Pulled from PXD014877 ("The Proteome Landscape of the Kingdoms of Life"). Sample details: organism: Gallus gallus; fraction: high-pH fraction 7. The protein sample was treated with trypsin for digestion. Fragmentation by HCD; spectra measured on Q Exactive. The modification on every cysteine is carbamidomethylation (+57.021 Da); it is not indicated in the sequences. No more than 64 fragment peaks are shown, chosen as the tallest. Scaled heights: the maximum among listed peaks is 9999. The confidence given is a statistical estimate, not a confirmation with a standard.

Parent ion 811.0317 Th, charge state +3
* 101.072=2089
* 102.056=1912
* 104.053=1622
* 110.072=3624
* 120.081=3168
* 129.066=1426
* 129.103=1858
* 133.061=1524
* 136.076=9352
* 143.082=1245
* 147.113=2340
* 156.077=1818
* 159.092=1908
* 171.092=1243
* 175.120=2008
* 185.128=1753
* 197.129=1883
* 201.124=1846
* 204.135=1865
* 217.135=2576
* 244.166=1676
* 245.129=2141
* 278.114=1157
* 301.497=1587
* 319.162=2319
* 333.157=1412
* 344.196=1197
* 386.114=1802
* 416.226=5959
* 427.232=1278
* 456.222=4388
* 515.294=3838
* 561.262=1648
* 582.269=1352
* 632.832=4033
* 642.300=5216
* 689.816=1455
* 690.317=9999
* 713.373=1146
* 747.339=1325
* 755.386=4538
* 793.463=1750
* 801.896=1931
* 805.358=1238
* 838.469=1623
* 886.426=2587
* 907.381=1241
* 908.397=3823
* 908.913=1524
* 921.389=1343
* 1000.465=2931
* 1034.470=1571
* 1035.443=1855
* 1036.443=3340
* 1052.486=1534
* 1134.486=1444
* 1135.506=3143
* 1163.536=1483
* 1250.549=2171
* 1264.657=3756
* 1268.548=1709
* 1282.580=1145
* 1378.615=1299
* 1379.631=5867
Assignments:
147.11	y1 +K
204.14	y2 +G
319.16	y3 +D
456.22	y4 +H
642.30	y5 +W
755.39	y6 +L
886.43	y7 +M
1000.47	y8 +N
1163.54	y9 +Y
582.27	y9^2+
690.32	y11^2+ +SE
908.40	y15^2+
1052.49	b9
1268.55	b11 +SE
129.10	y1-H2O
386.11	b3-H2O
921.39	b8-H2O
1034.47	b9-H2O
1035.44	b9-NH3
561.26	b10-H2O^2+
1250.55	b11-H2O
1134.49	b19-NH3^2+
102.06	a1
805.36	precursor-NH3^3+
201.12	internal LS
278.11	internal YN
104.05	immonium M
110.07	immonium H
136.08	immonium Y
159.09	immonium W
Best candidate: ECNLVHADLSEYNMLWHDGK, probability 0.99
Share of listed intensity explained: 53%
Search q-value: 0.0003
Taxon: Gallus gallus
Residues whose order the peaks leave open: E1-V5, H6-L9, S10-E11